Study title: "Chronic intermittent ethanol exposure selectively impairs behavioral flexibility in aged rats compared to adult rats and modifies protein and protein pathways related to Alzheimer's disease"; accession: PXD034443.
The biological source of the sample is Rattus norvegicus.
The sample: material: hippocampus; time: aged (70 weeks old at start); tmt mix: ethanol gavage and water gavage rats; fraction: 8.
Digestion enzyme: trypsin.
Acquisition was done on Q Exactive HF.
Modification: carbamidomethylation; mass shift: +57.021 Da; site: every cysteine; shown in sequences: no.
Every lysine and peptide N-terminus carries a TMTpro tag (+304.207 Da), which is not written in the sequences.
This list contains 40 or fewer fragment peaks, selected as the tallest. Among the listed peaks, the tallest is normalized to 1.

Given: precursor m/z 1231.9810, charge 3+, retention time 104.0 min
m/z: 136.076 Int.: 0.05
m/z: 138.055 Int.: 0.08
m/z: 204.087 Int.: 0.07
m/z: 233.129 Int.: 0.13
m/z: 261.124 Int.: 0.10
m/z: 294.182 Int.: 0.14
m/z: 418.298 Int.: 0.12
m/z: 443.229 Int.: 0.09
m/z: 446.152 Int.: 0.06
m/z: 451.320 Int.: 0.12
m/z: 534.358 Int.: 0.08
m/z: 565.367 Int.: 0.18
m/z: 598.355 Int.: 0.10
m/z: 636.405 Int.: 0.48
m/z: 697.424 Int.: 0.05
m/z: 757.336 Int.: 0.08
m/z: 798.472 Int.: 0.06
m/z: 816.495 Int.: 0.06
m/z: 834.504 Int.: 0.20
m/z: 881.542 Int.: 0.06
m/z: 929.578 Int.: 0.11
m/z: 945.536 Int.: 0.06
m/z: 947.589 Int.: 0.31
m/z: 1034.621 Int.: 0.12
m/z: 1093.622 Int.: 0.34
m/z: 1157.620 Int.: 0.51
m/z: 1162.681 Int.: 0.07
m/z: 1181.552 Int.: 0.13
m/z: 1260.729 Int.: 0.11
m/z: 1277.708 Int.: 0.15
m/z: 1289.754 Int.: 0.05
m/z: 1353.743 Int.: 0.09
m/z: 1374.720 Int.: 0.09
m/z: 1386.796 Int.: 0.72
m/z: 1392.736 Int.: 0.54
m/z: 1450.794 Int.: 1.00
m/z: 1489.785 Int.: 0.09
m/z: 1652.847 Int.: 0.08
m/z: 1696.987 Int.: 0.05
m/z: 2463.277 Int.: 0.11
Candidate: LFAPTLSQDDPYLSIYDPPVPDFTVM[Oxidation]K [99%]
Modified residues: oxidation on M26; Chemical formula: C160[13C]14H263N31[15N]4O50S; Error: +0.7 ppm; Share of listed intensity explained: 89%; Bonds covered: 19 of 26; Protein match: Mannose-6-phosphate isomerase (Mpi, Q68FX1); Residues: 323-349; Taxon: Rattus norvegicus; Residues whose order the peaks leave open: P4-T5, L13-D17, P19-V20, P21-D22
Fragment matches:
m/z: 136.076 Int.: 0.05 imm Y
m/z: 138.055 Int.: 0.08 unknown
m/z: 204.087 Int.: 0.07 unknown
m/z: 233.129 Int.: 0.13 int(PY-CO)
m/z: 261.124 Int.: 0.10 int(PY)
m/z: 294.182 Int.: 0.14 int(PPV)
m/z: 418.298 Int.: 0.12 b1
m/z: 443.229 Int.: 0.09 unknown
m/z: 446.152 Int.: 0.06 int(SQDD)
m/z: 451.320 Int.: 0.12 y1
m/z: 534.358 Int.: 0.08 y2-CH4SO
m/z: 565.367 Int.: 0.18 b2
m/z: 598.355 Int.: 0.10 y2
m/z: 636.405 Int.: 0.48 b3
m/z: 697.424 Int.: 0.05 y3
m/z: 757.336 Int.: 0.08 unknown
m/z: 798.472 Int.: 0.06 y4
m/z: 816.495 Int.: 0.06 b5-H2O
m/z: 834.504 Int.: 0.20 b5
m/z: 881.542 Int.: 0.06 y5-CH4SO
m/z: 929.578 Int.: 0.11 b6-H2O
m/z: 945.536 Int.: 0.06 y5
m/z: 947.589 Int.: 0.31 b6
m/z: 1034.621 Int.: 0.12 b7
m/z: 1093.622 Int.: 0.34 y7-CH4SO
m/z: 1157.620 Int.: 0.51 y7
m/z: 1162.681 Int.: 0.07 b8
m/z: 1181.552 Int.: 0.13 unknown
m/z: 1260.729 Int.: 0.11 unknown
m/z: 1277.708 Int.: 0.15 b9
m/z: 1289.754 Int.: 0.05 unknown
m/z: 1353.743 Int.: 0.09 y9
m/z: 1374.720 Int.: 0.09 b10-H2O
m/z: 1386.796 Int.: 0.72 y10-CH4SO
m/z: 1392.736 Int.: 0.54 b10
m/z: 1450.794 Int.: 1.00 y10
m/z: 1489.785 Int.: 0.09 b11
m/z: 1652.847 Int.: 0.08 b12
m/z: 1696.987 Int.: 0.05 unknown
m/z: 2463.277 Int.: 0.11 unknown